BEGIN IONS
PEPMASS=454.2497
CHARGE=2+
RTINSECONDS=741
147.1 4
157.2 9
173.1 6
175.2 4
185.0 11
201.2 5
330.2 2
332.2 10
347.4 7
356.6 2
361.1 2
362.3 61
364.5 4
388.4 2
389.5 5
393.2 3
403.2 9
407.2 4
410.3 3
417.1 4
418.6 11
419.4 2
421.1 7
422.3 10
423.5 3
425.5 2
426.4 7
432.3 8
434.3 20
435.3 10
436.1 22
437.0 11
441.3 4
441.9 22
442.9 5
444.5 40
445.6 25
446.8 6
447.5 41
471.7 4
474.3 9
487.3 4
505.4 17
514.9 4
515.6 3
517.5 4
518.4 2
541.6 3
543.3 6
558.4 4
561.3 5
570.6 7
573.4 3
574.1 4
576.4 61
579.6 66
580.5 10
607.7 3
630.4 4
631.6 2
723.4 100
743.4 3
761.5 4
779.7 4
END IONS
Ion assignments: 147.1: y1 +K, 434.3: y4 +SSL, 505.4: y5 +A, 576.4: y6 +A, 723.4: y7 +M[Oxidation], 362.3: y7(2+), 185.0: b2 +AL, 332.2: b3 +M[Oxidation], 403.2: b4 +A, 474.3: b5 +A, 561.3: b6 +S, 761.5: b8 +SL, 330.2: y3-NH3, 487.3: y5-H2O, 558.4: y6-H2O, 543.3: b6-H2O, 743.4: b8-H2O, 157.2: a2
Ranking:
1) ALM[Oxidation]AASSLK	confident, 99%
Mods: oxidation on M3
Explained intensity: 45%
Bonds covered: 6 of 8
Measured neutral mass: 906.485 Da
Stretches of unproven order: A1-L2, S7-L8

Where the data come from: The sample was taken from Magallana gigas. Recorded for this sample: material: gill mitochondria. Digestion of the proteins employed trypsin. MS2 fragmentation method: CID. Fragment m/z values are accurate only to about 0.5.